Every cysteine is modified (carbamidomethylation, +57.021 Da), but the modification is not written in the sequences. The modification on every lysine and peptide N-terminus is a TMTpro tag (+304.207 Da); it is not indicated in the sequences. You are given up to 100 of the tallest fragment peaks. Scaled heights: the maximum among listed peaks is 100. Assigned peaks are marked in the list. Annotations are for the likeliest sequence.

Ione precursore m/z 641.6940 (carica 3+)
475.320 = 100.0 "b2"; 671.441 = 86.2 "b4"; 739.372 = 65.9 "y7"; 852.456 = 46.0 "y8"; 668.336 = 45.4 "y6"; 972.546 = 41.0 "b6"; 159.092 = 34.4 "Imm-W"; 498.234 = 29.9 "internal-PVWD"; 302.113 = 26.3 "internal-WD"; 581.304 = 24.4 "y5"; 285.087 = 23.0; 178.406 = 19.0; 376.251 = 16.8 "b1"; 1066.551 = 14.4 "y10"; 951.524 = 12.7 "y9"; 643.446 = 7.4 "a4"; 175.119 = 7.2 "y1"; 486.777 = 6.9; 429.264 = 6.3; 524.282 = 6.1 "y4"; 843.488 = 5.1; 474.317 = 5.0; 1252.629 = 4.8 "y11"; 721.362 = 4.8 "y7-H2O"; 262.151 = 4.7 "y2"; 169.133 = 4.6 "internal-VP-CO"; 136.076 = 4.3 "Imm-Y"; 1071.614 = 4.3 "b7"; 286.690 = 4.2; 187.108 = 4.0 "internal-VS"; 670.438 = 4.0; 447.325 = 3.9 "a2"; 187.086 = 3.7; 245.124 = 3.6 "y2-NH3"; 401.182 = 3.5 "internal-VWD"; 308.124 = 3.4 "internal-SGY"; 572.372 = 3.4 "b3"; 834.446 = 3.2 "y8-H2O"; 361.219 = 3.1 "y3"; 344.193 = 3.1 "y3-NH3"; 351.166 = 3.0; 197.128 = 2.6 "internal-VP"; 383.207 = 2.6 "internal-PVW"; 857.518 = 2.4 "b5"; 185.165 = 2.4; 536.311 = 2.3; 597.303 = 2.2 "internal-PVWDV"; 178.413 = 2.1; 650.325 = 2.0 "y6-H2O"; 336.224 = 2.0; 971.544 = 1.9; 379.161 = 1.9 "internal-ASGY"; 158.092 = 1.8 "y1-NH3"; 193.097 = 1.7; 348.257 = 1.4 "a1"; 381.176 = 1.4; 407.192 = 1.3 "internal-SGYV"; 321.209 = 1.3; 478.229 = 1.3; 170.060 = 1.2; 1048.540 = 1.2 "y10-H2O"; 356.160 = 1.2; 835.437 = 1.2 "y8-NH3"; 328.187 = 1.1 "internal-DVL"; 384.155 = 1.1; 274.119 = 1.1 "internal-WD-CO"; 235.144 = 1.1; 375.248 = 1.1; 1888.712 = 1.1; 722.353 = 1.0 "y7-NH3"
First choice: AVPVWDVLASGYVSR 99%
Mods: only the fixed ones
Precursor mass error: +0.8 ppm
Intensity explained: 86%
Source protein: Epiplakin (EPPK1, P58107)

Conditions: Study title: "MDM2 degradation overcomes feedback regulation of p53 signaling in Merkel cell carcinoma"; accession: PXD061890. The specimen is from Homo sapiens. The protease used was trypsin. Note that the data were acquired on Orbitrap Fusion Lumos with HCD fragmentation.